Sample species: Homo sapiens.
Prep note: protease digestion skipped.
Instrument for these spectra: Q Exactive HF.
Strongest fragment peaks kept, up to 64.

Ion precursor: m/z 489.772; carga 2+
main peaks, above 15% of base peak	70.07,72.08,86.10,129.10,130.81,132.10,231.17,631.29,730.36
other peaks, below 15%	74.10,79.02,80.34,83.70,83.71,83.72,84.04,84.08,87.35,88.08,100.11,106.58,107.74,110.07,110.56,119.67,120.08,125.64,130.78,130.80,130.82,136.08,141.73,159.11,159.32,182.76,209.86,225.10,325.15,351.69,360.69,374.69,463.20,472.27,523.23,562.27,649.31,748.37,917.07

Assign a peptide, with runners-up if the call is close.
SHTHVSVVI
ID confidence: very strong

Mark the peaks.
imm. V 72.08, imm. L/I 86.10, imm. H 110.07, y1 132.10, b2 225.10, y2 231.17, b6++ 325.15, b7++ 374.69, b4 463.20, b5 562.27, b6-H2O 631.29, b6 649.31, b7-H2O 730.36, b7 748.37

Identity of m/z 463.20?
m/z 463.20 is b4: the first 4 residues (SHTH), charge 1+.

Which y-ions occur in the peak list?
y1 and y2.

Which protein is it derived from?
Regulator of nonsense transcripts 2 (UPF2, Q9HAU5), residues 301 to 309.